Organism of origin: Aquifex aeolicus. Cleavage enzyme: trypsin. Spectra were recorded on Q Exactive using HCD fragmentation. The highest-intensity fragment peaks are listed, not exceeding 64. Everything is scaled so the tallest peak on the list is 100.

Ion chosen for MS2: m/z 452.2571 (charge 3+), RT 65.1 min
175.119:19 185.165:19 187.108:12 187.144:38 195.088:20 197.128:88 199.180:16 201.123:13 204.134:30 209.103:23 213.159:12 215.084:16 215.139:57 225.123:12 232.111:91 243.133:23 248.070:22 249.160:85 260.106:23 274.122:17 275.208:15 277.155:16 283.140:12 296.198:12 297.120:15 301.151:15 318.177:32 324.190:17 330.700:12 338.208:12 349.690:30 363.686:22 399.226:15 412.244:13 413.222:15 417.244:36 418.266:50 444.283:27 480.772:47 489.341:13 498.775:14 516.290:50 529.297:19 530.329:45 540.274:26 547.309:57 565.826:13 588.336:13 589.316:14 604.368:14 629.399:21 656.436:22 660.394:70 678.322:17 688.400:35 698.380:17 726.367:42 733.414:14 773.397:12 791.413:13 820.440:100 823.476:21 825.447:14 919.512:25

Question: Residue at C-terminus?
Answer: Lysine (K)

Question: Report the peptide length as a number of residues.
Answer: It contains 13 residues.

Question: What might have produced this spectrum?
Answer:
1. [Gln->pyro-Glu]-QLVAHGHVLVNGK, 0.99

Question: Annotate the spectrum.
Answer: y2-NH3 at 187.11; a2 at 197.13; y2 at 204.13; b2 at 225.12; a3 at 296.20; y3-NH3 at 301.15; y3 at 318.18; b3 at 324.19; b7 2+ at 363.69; y8 2+ at 412.24; b8 2+ at 413.22; y4 at 417.24; y9 2+ at 480.77; y10 2+ at 516.29; y5 at 530.33; y11 2+ at 565.83; y6 at 629.40; b7 at 726.37; y8 at 823.48
Probably co-isolated: YLC[Carbamidomethyl]VSEDTLKK/3 at m/z 452.57, with y2 at 275.21; b2 at 277.16; y4 at 489.34; y5 at 604.37; y7 at 820.44; y8 at 919.51